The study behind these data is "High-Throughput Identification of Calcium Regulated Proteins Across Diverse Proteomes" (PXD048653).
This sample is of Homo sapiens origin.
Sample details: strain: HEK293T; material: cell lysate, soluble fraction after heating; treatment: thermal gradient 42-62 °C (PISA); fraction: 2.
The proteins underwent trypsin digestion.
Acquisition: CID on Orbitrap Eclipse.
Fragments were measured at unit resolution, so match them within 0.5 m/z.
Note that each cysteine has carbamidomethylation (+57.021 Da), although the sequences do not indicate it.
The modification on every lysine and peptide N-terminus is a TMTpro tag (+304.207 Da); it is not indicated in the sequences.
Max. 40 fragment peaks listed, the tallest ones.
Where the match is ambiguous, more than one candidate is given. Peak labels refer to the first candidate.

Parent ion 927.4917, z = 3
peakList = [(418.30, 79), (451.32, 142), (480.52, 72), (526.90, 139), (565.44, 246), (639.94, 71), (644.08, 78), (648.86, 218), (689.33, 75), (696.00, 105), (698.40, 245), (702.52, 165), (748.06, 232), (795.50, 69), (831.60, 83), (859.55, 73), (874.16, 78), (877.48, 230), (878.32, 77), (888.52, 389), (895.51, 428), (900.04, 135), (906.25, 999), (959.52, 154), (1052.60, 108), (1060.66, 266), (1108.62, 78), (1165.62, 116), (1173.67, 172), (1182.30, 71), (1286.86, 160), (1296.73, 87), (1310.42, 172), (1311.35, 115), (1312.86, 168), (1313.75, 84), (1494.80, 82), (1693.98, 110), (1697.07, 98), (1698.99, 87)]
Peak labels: 451.32 y1 +K, 702.52 y3 +HN, 831.60 y4 +E, 888.52 y5 +G, 959.52 y6 +A, 480.52 y6++, 1060.66 y7 +T, 1173.67 y8 +L, 1286.86 y9 +L, 644.08 y9++, 1182.30 y18++, 418.30 b1 +L, 795.50 b4 +M[Oxidation]ET, 1052.60 b6 +QE, 526.90 b6++, 1296.73 b8 +ED, 648.86 b8++, 698.40 b9++ +V, 1494.80 b10 +V, 748.06 b10++, 1165.62 b18++, 689.33 b9-H2O++, 895.51 a5, 565.44 y2 or b2
Possible identities: {"LM[Oxidation]ETQEEDVVLLTAGEHNK": 0.99}
Modified residues: oxidation on M2
Mass error: -0.9 ppm
Residues the ladder does not order: M2-T4, Q5-E6, E7-D8, H17-N18